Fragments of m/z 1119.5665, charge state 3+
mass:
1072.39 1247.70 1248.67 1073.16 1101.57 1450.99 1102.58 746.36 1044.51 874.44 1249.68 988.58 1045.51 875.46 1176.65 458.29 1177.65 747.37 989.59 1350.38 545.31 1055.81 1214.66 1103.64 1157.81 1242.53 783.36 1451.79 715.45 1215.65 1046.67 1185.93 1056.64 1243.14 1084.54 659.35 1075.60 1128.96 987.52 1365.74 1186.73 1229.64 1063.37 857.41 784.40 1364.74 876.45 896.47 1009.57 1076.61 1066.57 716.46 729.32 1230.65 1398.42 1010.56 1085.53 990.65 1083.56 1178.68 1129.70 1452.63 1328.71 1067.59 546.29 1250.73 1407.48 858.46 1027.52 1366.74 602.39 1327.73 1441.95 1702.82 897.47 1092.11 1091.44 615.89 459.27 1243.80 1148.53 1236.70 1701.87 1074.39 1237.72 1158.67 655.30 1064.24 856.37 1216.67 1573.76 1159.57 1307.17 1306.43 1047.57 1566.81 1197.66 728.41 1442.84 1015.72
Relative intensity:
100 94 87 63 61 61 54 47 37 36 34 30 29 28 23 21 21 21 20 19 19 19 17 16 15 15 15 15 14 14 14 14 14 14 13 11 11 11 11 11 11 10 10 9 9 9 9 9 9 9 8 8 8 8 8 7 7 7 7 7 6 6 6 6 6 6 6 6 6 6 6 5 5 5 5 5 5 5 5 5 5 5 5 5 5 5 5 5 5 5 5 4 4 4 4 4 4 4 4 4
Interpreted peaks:
mz,ion
458.29,y4
545.31,y5
659.35,y6
746.36,y7
874.44,y8
987.52,y9
1044.51,y10
1101.57,y11
1214.66,y12
1055.81,y20^2
602.39,b4
715.45,b5
988.58,b7
1075.60,b8
1176.65,b9
1247.70,b10
1701.87,b14
1015.72,b17^2
1072.39,b18^2
1128.96,b19^2
1185.93,b21^2
1242.53,b22^2
1306.43,b23^2
729.32,y7-NH3
856.37,y8-H2O
1027.52,y10-NH3
1083.56,y11-H2O
1084.54,y11-NH3
1197.66,y12-NH3
1566.81,y15-H2O
1229.64,b10-H2O
857.41,y8-NH3 or b6-H2O
459.27,y4 isotope
546.29,y5 isotope
716.46,b5 isotope
747.37,y7 isotope
989.59,b7 isotope
1045.51,y10 isotope
1076.61,b8 isotope
1085.53,y11-NH3 isotope
1102.58,y11 isotope
1177.65,b9 isotope
1215.65,y12 isotope
1248.67,b10 isotope
1702.82,b14 isotope
Candidate sequences:
1) (tmt)-N(deam)GSILC(cam)LSTAPDLEAEQLLGGLQSNSPEGR - fairly confident
Mods: a TMT 6/10/11-plex tag on the N-terminus, deamidation on N1 and carbamidomethylation on C6
Chemical formula: C138[13C]4H235N38[15N]O52S
Error: +0.2 ppm
Cleavages seen: 17 of 29
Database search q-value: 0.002
Protein: Engulfment and cell motility protein 3 (ELMO3, Q96BJ8)
Residues the ladder does not order: N1-I4, C6-L7, P11-E14, A15-Q17, P27-R30

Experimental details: Source species: Homo sapiens. Proteins were proteolysed with trypsin. Spectra were recorded on Orbitrap Fusion Lumos using CID fragmentation. MS2 resolution: low (0.5 m/z tolerance).